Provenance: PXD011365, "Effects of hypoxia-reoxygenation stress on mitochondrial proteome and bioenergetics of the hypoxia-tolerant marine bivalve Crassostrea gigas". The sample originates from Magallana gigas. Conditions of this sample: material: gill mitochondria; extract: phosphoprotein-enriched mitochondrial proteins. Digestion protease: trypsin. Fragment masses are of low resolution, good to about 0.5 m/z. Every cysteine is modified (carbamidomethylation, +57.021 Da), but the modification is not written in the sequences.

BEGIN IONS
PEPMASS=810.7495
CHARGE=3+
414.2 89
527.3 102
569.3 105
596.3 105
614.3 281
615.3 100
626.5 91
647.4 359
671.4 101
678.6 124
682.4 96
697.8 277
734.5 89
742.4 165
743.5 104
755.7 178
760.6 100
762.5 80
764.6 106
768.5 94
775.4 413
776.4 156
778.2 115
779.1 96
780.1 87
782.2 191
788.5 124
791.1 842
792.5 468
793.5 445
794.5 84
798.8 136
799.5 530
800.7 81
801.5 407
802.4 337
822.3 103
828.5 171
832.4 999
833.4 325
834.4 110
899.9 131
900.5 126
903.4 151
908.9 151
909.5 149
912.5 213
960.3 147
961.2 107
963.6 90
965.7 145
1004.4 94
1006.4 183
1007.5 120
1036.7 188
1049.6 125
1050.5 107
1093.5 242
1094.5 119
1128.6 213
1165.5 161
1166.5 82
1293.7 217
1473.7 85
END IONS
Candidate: SQVDAIGASTLQAIATAGPEM[Oxidation]QVR
Confidence in the match: 90%
Molecular formula: C101H172N30O37S
Theoretical neutral mass: 2429.2220 Da
Share of listed intensity explained: 48%
Assignments:
832.4	y7+
791.1	b17-H2O++
792.5	y15-H2O++
775.4	y6+
801.5	y15++
833.4	y7+ 13C
614.3	b6+
1128.6	b23++
912.5	b10-H2O+
828.5	b18++
742.4	b8+
776.4	y6+ 13C
903.4	y8+
908.9	y18++
965.7	y19++
1049.6	y21-H2O++
678.6	b14++
764.6	b16++
596.3	b6-H2O+
671.4	b7+
615.3	b6+ 13C
1004.4	y9+